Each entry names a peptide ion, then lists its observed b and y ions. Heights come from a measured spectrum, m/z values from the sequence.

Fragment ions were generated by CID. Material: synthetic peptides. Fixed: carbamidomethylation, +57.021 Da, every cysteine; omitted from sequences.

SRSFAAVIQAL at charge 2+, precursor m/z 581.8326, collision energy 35
203.139=6(y2+) 244.140=1(b2+) 310.661=1(b6++) 331.172=12(b3+)
331.198=12(y3+) 360.195=1(b7++) 416.737=9(b8++) 444.282=26(y4+)
478.241=1(b4+) 480.767=18(b9++) 516.285=100(b10++) 538.317=1(y10++)
543.350=8(y5+) 549.278=4(b5+) 614.387=3(y6+) 620.315=10(b6+)
685.424=1(y7+) 719.383=40(b7+) 832.468=29(b8+) 832.493=29(y8+)
919.525=1(y9+) 960.526=20(b9+) 1031.563=2(b10+) 1075.626=1(y10+)

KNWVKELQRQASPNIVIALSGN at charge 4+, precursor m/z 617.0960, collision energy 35
190.082=3(y2+) 215.116=1(b3++) 219.467=1(b5+++) 243.145=1(b2+)
264.650=1(b4++) 277.114=8(y3+) 300.176=1(b7+++) 342.863=1(b8+++)
390.198=4(y4+) 393.219=1(b6++) 394.896=1(b9+++) 429.224=1(b3+)
449.761=1(b7++) 461.235=4(y5+) 461.261=4(b11+++) 490.272=1(b12+++)
513.790=1(b8++) 522.623=1(b13+++) 528.293=1(b4+) 560.637=1(b14+++)
574.320=3(y6+) 598.332=8(b15+++) 631.355=1(b16+++) 646.697=1(y18+++)
655.870=1(b10++) 656.388=1(b5+) 669.050=32(b17+++) 673.388=1(y7+)
679.720=1(y19+++) 691.389=1(b11++) 692.729=1(b18+++) 720.402=1(y14++)
730.423=100(b19+++) 734.905=3(b12++) 741.746=2(y20+++) 759.434=30(b20+++)
778.441=55(b21+++) 783.431=1(b13++) 784.431=1(y15++) 785.430=1(b6+)
786.472=1(y8+) 840.452=2(b14++) 896.995=3(b15++) 900.515=1(y9+)
905.495=1(y17++) 946.529=4(b16++) 969.542=1(y18++) 997.568=1(y10+)
1003.071=1(b17++) 1019.076=1(y19++) 1026.573=1(b8+) 1038.589=10(b18++)
1095.131=1(b19++) 1112.116=1(y20++)

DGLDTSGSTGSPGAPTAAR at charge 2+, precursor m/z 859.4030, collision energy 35
246.156=1(y2+) 286.140=1(b3+) 317.193=1(y3+) 401.167=2(b4+)
418.241=1(y4+) 493.257=1(y11++) 502.214=3(b5+) 515.294=45(y5+)
565.283=1(y13++) 586.331=4(y6+) 589.246=3(b6+) 608.799=1(y14++)
643.352=3(y7+) 646.268=7(b7+) 659.323=4(y15++) 716.837=3(y16++)
733.300=5(b8+) 740.405=100(y8+) 773.379=1(y17++) 801.890=4(y18++)
827.437=14(y9+) 834.348=6(b9+) 884.458=24(y10+) 891.369=2(b10+)
978.401=28(b11+) 985.506=13(y11+) 1072.538=7(y12+) 1075.454=1(b12+)
1129.560=15(y13+) 1132.475=2(b13+) 1203.512=23(b14+) 1216.592=10(y14+)
1300.565=1(b15+) 1317.639=4(y15+) 1432.666=1(y16+) 1472.650=1(b17+)
1543.687=2(b18+)

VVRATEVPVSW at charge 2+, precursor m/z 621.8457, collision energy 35
199.144=1(b2+) 205.097=4(y1+) 292.129=18(y2+) 328.690=1(b6++)
355.245=1(b3+) 378.224=1(b7++) 391.198=1(y3+) 426.751=2(b8++)
476.285=2(b9++) 488.250=77(y4+) 519.801=14(b10++) 522.777=1(y9++)
527.330=1(b5+) 572.311=1(y10++) 587.319=8(y5+) 656.373=10(b6+)
716.361=1(y6+) 755.441=100(b7+) 817.409=1(y7+) 852.494=1(b8+)
888.446=1(y8+) 951.562=32(b9+) 1038.594=15(b10+) 1044.547=1(y9+)
1143.616=1(y10+)

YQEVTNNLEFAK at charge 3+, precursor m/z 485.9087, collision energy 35
147.113=3(y1+) 183.113=1(y3++) 218.150=2(y2+) 292.129=9(b2+)
304.176=6(y5++) 361.198=7(y6++) 365.218=14(y3+) 418.219=1(y7++)
421.172=3(b3+) 494.261=100(y4+) 518.277=1(y9++) 520.240=2(b4+)
582.798=3(y10++) 607.345=28(y5+) 621.288=6(b5+) 721.388=8(y6+)
735.331=2(b6+) 835.431=1(y7+) 849.374=1(b7+)

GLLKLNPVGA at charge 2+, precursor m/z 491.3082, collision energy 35
147.076=3(y2+) 171.113=2(b2+) 246.145=1(y3+) 263.192=1(b5++)
284.197=3(b3+) 320.213=1(b6++) 343.198=19(y4+) 368.739=37(b7++)
406.255=2(y8++) 412.292=4(b4+) 418.274=100(b8++) 446.784=95(b9++)
457.241=13(y5+) 462.797=7(y9++) 525.376=12(b5+) 570.325=4(y6+)
639.419=29(b6+) 698.420=5(y7+) 736.472=2(b7+) 811.504=7(y8+)
835.540=18(b8+) 892.561=2(b9+)

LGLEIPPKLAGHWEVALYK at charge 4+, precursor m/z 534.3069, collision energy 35
171.113=18(b2+) 212.134=1(y3++) 284.197=7(b3+) 297.186=1(y5++)
310.176=2(y2+) 349.187=1(y8+++) 368.194=3(y9+++) 409.580=5(b12+++)
413.239=18(b4+) 423.260=2(y3+) 454.747=16(y7++) 471.606=4(b13+++)
472.266=7(y12+++) 481.308=3(b9++) 494.297=5(y4+) 504.617=2(y13+++)
523.277=8(y8++) 526.324=22(b5+) 536.968=4(y14+++) 545.337=3(b11++)
547.643=1(b15+++) 551.788=4(y9++) 571.323=3(b16+++) 587.306=7(y10++)
593.366=9(y5+) 609.017=2(b17+++) 613.866=11(b12++) 623.376=2(b6+)
643.848=16(y11++) 663.372=3(b18+++) 706.906=3(b13++) 707.896=5(y12++)
722.408=13(y6+) 756.422=20(y13++) 771.427=3(b14++) 804.948=100(y14++)
820.962=1(b15++) 848.524=1(b8+) 856.480=8(b16++) 861.490=14(y15++)
908.488=10(y7+) 913.022=6(b17++) 926.012=11(y16++) 961.608=1(b9+)
982.554=1(y17++) 1032.645=1(b10+) 1045.547=1(y8+) 1089.667=1(b11+)
1102.568=1(y9+) 1173.605=1(y10+) 1511.837=1(y13+)

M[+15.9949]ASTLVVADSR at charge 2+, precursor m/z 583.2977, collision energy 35
175.119=2(y1+) 219.080=29(b2+) 262.151=31(y2+) 306.112=9(b3+)
323.680=1(y6++) 377.178=33(y3+) 380.222=1(y7++) 407.159=4(b4+)
448.215=77(y4+) 474.261=4(y9++) 509.780=20(y10++) 520.244=28(b5+)
547.283=100(y5+) 619.312=42(b6+) 646.352=90(y6+) 718.380=33(b7+)
759.436=30(y7+) 789.417=15(b8+) 860.484=45(y8+) 904.444=15(b9+)
947.516=52(y9+) 991.477=3(b10+) 1018.553=11(y10+)

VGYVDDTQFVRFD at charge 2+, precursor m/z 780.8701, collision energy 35
281.113=7(y2+) 320.160=14(b3+) 406.208=1(y6++) 419.229=9(b4+)
437.214=100(y3+) 514.246=1(y8++) 534.256=9(b5+) 536.283=28(y4+)
621.293=3(y10++) 640.817=52(b11++) 649.283=9(b6+) 683.351=38(y5+)
702.825=12(y11++) 714.351=16(b12++) 731.336=2(y12++) 750.330=7(b7+)
811.410=17(y6+) 878.389=13(b8+) 912.457=22(y7+) 1025.457=18(b9+)
1027.484=25(y8+) 1124.526=61(b10+) 1142.511=60(y9+) 1241.580=18(y10+)
1280.627=20(b11+) 1404.643=2(y11+) 1427.695=1(b12+) 1461.664=1(y12+)

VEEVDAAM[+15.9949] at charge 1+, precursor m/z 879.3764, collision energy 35
308.127=3(y3+) 358.161=11(b3+) 423.154=18(y4+) 457.229=4(b4+)
522.223=11(y5+) 572.256=13(b5+) 643.293=41(b6+) 651.265=10(y6+)
714.330=100(b7+) 780.308=1(y7+)

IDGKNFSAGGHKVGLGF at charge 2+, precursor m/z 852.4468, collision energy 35
286.140=1(b3+) 336.192=1(y3+) 393.213=1(y4+) 414.235=1(b4+)
417.211=1(b8++) 436.243=1(y9++) 474.233=1(b10++) 492.282=5(y5+)
515.277=1(y11++) 528.278=4(b5+) 542.762=3(b11++) 606.810=2(b12++)
620.377=11(y6+) 645.833=3(y13++) 656.344=11(b13++) 675.346=7(b6+)
684.855=5(b14++) 709.881=3(y14++) 738.391=100(y15++) 741.397=21(b15++)
757.436=5(y7+) 762.378=4(b7+) 769.907=12(b16++) 795.905=8(y16++)
814.457=5(y8+) 833.415=5(b8+) 871.478=10(y9+) 890.437=1(b9+)
942.516=10(y10+) 947.458=3(b10+) 1029.548=17(y11+) 1084.517=9(b11+)
1176.616=10(y12+) 1212.612=9(b12+) 1290.659=12(y13+) 1311.680=3(b13+)
1368.702=1(b14+) 1418.754=1(y14+) 1475.775=1(y15+) 1481.786=1(b15+)
1538.807=1(b16+) 1590.802=1(y16+)